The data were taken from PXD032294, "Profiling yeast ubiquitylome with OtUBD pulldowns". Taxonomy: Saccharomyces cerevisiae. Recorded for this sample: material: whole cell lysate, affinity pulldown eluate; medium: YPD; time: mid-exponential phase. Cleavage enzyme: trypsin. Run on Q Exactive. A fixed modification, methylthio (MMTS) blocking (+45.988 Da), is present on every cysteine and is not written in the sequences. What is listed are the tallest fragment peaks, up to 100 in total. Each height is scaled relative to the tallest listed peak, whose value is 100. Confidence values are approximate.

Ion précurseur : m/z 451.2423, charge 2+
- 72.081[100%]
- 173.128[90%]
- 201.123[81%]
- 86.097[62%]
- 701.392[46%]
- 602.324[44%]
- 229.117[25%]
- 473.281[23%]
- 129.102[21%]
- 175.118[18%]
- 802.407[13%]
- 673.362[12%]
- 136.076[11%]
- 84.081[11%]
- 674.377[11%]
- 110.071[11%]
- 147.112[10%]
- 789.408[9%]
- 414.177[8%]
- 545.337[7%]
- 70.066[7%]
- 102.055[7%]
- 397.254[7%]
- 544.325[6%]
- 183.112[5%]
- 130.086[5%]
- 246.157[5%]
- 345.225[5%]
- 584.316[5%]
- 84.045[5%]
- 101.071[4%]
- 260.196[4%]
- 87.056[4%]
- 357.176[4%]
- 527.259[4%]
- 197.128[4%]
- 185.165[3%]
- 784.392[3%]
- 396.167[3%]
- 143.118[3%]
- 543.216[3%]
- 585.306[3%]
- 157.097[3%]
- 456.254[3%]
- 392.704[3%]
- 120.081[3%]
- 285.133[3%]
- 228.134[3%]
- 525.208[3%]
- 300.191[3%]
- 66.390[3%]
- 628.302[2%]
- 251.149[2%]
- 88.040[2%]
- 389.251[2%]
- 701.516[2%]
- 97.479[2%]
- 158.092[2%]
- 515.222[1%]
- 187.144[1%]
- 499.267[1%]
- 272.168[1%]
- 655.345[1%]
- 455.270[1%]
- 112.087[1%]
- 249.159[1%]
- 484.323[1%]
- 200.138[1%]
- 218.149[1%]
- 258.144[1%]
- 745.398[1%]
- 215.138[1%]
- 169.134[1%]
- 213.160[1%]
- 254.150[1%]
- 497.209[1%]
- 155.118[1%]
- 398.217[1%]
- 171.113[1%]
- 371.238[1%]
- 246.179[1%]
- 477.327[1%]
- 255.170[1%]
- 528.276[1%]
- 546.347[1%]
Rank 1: VEEFHLK 99%
Elemental formula: C42H64N10O12
Calculated monoisotopic mass: 900.4705 Da
Precursor error: -0.5 ppm
Explained intensity: 53%
Backbone bonds with an ion: 6 of 6
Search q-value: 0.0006
Source protein: Isocitrate dehydrogenase [NADP] cytoplasmic (IDP2, P41939)
Protein's organism: Saccharomyces cerevisiae
Observed mass: 900.470 Da
Residues the ladder does not order: none
Peak annotations:
147.11: y1
260.20: y2
397.25: y3
544.33: y4
673.36: y5
802.41: y6
229.12: b2
129.10: y1-H2O
130.09: y1-NH3
655.35: y5-H2O
784.39: y6-H2O
392.70: y6-H2O++
201.12: a2
251.15: int HL
285.13: int FH
396.17: int EFH-H2O
398.22: int FHL
414.18: int EFH
527.26: int EFHL
543.22: int EEFH
72.08: immonium V
84.05: immonium E-H2O
84.08: immonium K-NH3
86.10: immonium L/I
102.06: immonium E
110.07: immonium H
120.08: immonium F
Probably co-isolated: SLVEQVAR [z=2] - y1 175.12, y2 246.16, b3 300.19, y3 345.23, y4 473.28, y5 602.32, y6 701.39